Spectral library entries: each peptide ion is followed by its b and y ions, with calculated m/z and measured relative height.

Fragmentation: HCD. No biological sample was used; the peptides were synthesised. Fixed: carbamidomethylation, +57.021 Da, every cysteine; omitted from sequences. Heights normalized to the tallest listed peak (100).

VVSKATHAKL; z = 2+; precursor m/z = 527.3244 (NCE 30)
132.102 4 y1
199.144 39 b2
260.197 30 y2
286.176 6 b3
331.234 13 y3
384.740 8 y7²⁺
428.256 78 y8²⁺
461.777 76 b9²⁺
477.790 33 y9²⁺
485.308 5 b5
569.341 12 y5
640.378 21 y6
723.415 15 b7
768.473 11 y7
794.452 27 b8
855.505 100 y8
954.573 9 y9

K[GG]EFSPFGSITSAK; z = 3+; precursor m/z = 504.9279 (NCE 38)
147.113 27 y1
218.150 26 y2
303.648 5 b4²⁺
305.182 36 y3
372.188 19 b2
406.230 65 y4
454.248 7 y9²⁺
519.256 12 b3
606.288 100 b4
663.367 97 y7
703.341 20 b5
810.436 27 y8

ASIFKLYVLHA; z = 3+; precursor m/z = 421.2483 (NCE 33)
159.076 3 b2
227.114 100 y2
272.160 2 b3
340.198 30 y3
422.258 16 y7²⁺
439.266 15 y4
495.792 6 y8²⁺
547.324 10 b5
602.330 31 y5
660.408 2 b6
715.414 28 y6
823.471 3 b7
843.509 12 y7
922.540 8 b8
990.577 2 y8

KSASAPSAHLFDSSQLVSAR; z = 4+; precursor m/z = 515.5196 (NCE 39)
175.119 76 y1
216.134 4 b2
216.632 3 y4²⁺
246.156 12 y2
287.171 2 b3
333.188 78 y3
374.203 4 b4
419.214 35 b9²⁺
432.257 100 y4
445.241 10 b5
475.756 18 b10²⁺
545.341 52 y5
549.291 7 b11²⁺
576.297 3 b17³⁺
606.804 24 b12²⁺
615.315 2 y18³⁺
650.320 10 b13²⁺
673.399 7 y6
693.836 4 b14²⁺
700.362 15 b8
757.865 2 b15²⁺
837.421 8 b9
950.505 5 b10

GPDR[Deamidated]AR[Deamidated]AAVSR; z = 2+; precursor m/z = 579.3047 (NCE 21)
155.081 10 b2
175.119 18 y1
262.151 76 y2
270.108 17 b3
361.219 56 y3
427.194 28 b4
432.257 55 y4
444.754 13 y8²⁺
498.231 20 b5
502.268 14 y9²⁺
503.294 100 y5
550.794 13 y10²⁺
655.316 16 b6
660.379 59 y6
726.353 8 b7
731.416 77 y7
797.390 11 b8
888.501 7 y8
896.458 22 b9
983.490 3 b10
1003.528 9 y9

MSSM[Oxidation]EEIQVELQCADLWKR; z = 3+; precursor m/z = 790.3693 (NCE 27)
175.119 39 y1
219.080 32 b2
303.214 16 y2
453.147 10 b4
474.740 10 y7²⁺
489.293 19 y3
595.311 16 y9²⁺
602.377 23 y4
659.832 29 y10²⁺
709.366 23 y11²⁺
711.232 13 b6
717.404 19 y5
773.396 68 y12²⁺
788.441 26 y6
824.316 10 b7
829.938 68 y13²⁺
894.459 45 y14²⁺
948.472 71 y7
952.375 16 b8
958.980 90 y15²⁺
1032.498 29 y16²⁺
1051.443 13 b9
1076.014 35 y17²⁺
1076.531 100 y8
1119.530 42 y18²⁺
1180.486 10 b10
1189.615 32 y9
1318.657 42 y10
1417.726 19 y11
1545.784 13 y12

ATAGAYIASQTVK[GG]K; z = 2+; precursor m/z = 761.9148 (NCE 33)
147.113 10 y1
173.092 11 b2
244.129 5 b3
301.151 22 b4
372.188 24 b5
389.251 57 y2
488.319 15 y3
494.793 1 y8²⁺
535.251 18 b6
576.325 2 y9²⁺
589.367 23 y4
640.354 3 y11²⁺
648.335 6 b7
675.872 2 y12²⁺
717.425 9 y5
719.372 1 b8
804.457 50 y6
806.404 1 b9
875.495 100 y7
988.579 60 y8
1134.579 3 b12
1151.642 51 y9
1222.679 10 y10
1279.700 14 y11
1350.738 8 y12

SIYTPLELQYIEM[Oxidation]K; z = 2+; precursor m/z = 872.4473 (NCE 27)
201.123 33 b2
294.148 9 y2
364.187 28 b3
423.191 11 y3
465.234 23 b4
640.334 70 y10²⁺
690.858 11 y11²⁺
699.338 13 y5
827.397 8 y6
940.481 20 y7
1069.523 20 y8
1279.660 100 y10
1380.708 18 y11
1543.771 8 y12

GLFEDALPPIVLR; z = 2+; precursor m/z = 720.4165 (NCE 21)
288.203 2 y2
318.181 4 b3
387.271 4 y3
447.224 4 b4
562.251 4 b5
597.408 2 y5
633.288 12 b6
635.364 3 y11²⁺
694.461 100 y6
746.372 37 b7
807.545 13 y7
878.582 6 y8
993.609 7 y9
1053.562 1 b10
1122.652 4 y10

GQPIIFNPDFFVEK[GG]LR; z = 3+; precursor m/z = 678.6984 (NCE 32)
175.119 11 y1
186.087 72 b2
283.140 6 b3
288.203 16 y2
330.195 2 y4²⁺
379.730 9 y5²⁺
396.224 5 b4
453.264 7 y6²⁺
509.308 2 b5
526.798 4 y7²⁺
530.341 30 y3
632.838 34 y9²⁺
656.377 1 b6
659.383 100 y4
689.859 10 y10²⁺
758.452 81 y5
763.394 4 y11²⁺
770.420 2 b7
819.936 7 y12²⁺
905.520 60 y6
925.004 20 y14²⁺
1052.589 36 y7
1167.616 11 y8
1264.668 91 y9
1378.711 23 y10
1525.780 22 y11
1638.864 8 y12

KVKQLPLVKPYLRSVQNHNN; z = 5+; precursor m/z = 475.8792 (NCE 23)
133.061 3 y1
228.171 2 b2
247.104 2 y2
299.208 18 b5²⁺
347.734 1 b6²⁺
356.266 1 b3
447.893 7 y11³⁺
453.810 1 b8²⁺
484.324 2 b4
517.858 2 b9²⁺
523.615 1 y13³⁺
561.309 10 y14³⁺
593.660 100 y15³⁺
597.408 6 b5
631.355 1 y16³⁺
664.742 3 b17³⁺
671.337 7 y11²⁺
735.384 1 y12²⁺
784.918 2 y13²⁺

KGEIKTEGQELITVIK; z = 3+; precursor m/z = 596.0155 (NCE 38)
147.113 100 y1
186.124 8 b2
260.197 79 y2
315.166 21 b3
359.265 21 y3
393.721 2 b7²⁺
422.232 8 b8²⁺
428.250 44 b4
460.313 50 y4
486.261 6 b9²⁺
550.783 35 b10²⁺
556.345 17 b5
573.397 31 y5
607.325 38 b11²⁺
657.393 6 b6
663.867 6 b12²⁺
679.898 6 y12²⁺
686.481 17 y6
714.391 4 b13²⁺
815.524 13 y7
843.457 6 b8
971.516 8 b9
1000.604 10 y9
1100.558 12 b10
1129.646 4 y10
1213.642 10 b11
1230.694 8 y11

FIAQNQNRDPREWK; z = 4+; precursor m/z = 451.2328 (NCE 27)
147.113 2 y1
261.160 7 b2
332.197 1 b3
333.192 5 y2
358.198 100 y5²⁺
514.590 11 y12³⁺
544.268 4 b9²⁺
552.285 2 y13³⁺
671.834 3 y10²⁺